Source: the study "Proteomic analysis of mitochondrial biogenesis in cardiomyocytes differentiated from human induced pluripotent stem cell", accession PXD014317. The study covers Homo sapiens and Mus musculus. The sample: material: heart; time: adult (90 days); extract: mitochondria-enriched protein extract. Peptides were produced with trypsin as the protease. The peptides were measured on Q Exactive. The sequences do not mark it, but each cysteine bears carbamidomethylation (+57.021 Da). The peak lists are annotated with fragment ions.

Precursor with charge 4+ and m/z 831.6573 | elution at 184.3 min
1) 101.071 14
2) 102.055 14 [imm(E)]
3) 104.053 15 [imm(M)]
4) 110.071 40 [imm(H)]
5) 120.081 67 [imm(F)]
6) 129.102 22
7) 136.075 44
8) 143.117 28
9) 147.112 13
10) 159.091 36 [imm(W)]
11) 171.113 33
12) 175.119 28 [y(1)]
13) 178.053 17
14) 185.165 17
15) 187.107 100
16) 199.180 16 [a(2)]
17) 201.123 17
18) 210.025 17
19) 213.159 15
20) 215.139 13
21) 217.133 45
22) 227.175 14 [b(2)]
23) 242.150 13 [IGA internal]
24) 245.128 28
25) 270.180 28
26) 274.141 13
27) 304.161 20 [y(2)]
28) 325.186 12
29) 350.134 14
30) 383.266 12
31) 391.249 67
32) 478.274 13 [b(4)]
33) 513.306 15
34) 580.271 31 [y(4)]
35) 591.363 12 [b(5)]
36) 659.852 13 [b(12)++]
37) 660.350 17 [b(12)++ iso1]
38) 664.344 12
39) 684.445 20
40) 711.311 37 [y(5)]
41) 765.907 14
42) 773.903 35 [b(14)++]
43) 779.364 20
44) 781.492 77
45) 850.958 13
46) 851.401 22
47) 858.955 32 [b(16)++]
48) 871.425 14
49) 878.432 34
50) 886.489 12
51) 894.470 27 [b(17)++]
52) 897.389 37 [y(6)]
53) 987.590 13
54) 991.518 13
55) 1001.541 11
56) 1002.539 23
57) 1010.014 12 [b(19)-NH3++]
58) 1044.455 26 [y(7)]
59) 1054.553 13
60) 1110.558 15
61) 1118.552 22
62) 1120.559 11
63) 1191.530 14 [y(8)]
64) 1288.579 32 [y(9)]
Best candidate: ILNHIM[Oxidation]AVTTHALDIGAM[Oxidation]TPFFWMFEER
Match confidence: 0.99
Lower-ranked matches: none
Modifications: oxidation on M6 and oxidation on M18; Formula: C152H227N37O41S3; Theoretical neutral mass: 3322.5977 Da; Error: +0.7 ppm; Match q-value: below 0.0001; Source protein: NADH dehydrogenase [ubiquinone] iron-sulfur protein 2, mitochondrial (Ndufs2, Q91WD5); Protein positions: 180-207; Protein's organism: Mus musculus; Observed mass: 3322.600 Da